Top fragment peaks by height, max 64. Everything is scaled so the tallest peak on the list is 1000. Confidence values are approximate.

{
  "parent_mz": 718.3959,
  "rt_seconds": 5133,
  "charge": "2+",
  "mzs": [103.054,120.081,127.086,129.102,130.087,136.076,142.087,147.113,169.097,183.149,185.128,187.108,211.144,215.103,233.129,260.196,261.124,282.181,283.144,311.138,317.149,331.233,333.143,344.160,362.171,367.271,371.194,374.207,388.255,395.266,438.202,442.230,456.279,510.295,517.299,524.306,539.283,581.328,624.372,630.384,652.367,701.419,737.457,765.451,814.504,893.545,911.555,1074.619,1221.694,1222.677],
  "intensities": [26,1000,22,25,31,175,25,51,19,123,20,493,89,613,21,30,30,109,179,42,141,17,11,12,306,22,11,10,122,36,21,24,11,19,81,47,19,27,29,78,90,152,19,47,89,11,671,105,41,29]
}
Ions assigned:
m/z 147.11: y1
m/z 260.20: y2
m/z 331.23: y3
m/z 388.26: y4
m/z 517.30: y5
m/z 630.38: y6
m/z 701.42: y7
m/z 814.50: y8
m/z 911.56: y9
m/z 456.28: y9^2+
m/z 1074.62: y10
m/z 1221.69: y11
m/z 215.10: b2
m/z 362.17: b3
m/z 129.10: y1-H2O
m/z 130.09: y1-NH3
m/z 893.55: y9-H2O
m/z 652.37: y12-NH3^2+
m/z 344.16: b3-H2O
m/z 187.11: a2
m/z 183.15: int(PL-CO)
m/z 185.13: int(LA)
m/z 211.14: int(PL)
m/z 233.13: int(YP-CO)
m/z 261.12: int(YP)
m/z 282.18: int(PLA)
m/z 283.14: int(FY-CO)
m/z 311.14: int(FY)
m/z 371.19: int(ALEG)
m/z 374.21: int(YPL)
m/z 395.27: int(PLAL)
m/z 524.31: int(PLALE)
m/z 581.33: int(PLALEG)
m/z 120.08: Imm-F
m/z 136.08: Imm-Y
Top candidate: DVFYPLALEGALK
Match probability: 0.99
Close rivals: none
PTMs: none; Monoisotopic mass: 1434.7759 Da; Precursor mass error: +1.0 ppm; Share of listed intensity explained: 91%; Cleavages seen: 11 of 12; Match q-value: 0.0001; From protein: Glutamine--fructose-6-phosphate aminotransferase [isomerizing] (glmS, O26060); Organism: Helicobacter pylori

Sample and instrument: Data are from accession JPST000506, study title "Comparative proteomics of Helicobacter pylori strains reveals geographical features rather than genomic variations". Conditions of this sample: organism: Helicobacter pylori. Digestion was done with trypsin.